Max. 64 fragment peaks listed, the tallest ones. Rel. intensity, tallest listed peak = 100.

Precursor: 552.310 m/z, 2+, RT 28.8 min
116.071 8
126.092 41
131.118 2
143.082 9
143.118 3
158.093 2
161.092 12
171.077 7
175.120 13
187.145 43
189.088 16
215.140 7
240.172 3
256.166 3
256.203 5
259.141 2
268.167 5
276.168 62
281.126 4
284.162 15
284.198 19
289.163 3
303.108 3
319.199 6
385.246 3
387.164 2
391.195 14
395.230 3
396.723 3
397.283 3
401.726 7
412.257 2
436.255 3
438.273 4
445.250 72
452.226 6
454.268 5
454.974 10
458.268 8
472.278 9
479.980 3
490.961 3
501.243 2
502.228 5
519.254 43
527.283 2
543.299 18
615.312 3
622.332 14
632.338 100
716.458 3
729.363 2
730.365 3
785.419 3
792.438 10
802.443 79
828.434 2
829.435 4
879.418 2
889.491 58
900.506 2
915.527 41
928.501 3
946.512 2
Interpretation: STLK[Acetyl]LQDTR, very strong
Mods: acetylation on K4 | Chemical formula: C46H82N14O17 | Theoretical neutral mass: 1102.5982 Da | Share of listed intensity explained: 70% | Bonds covered: 7 of 8 | Protein: Proteasome subunit alpha type-4 (PRE6, P40303) | Location: 50-58 | Organism: Saccharomyces cerevisiae
Annotated peaks:
175.120	y1
276.168	y2
391.195	y3
519.254	y4
632.338	y5
802.443	y6
401.726	y6^2
915.527	y7
458.268	y7^2
189.088	b2
472.278	b4
158.093	y1-17
259.141	y2-17
501.243	y4-18
502.228	y4-17
615.312	y5-17
785.419	y6-17
171.077	b2-18
284.162	b3-18
454.268	b4-18
161.092	a2
543.299	precursor-18^2
187.145	int(TL-28)
215.140	int(TL)
256.203	int(LK[Acetyl]-28)
284.198	int(LK[Acetyl])
385.246	int(TLK[Acetyl])
397.283	int(LK[Acetyl]L)
412.257	int(K[Acetyl]LQ)
527.283	int(K[Acetyl]LQD)
126.092	K(ac)-17 immonium
143.118	K(ac) immonium

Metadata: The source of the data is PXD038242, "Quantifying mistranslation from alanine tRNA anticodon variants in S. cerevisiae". Material from Saccharomyces cerevisiae was analysed. Experimental condition: material: cells; medium: medium lacking leucine and uracil. The proteins underwent trypsin digestion. How were the spectra acquired? On Orbitrap Eclipse, using HCD.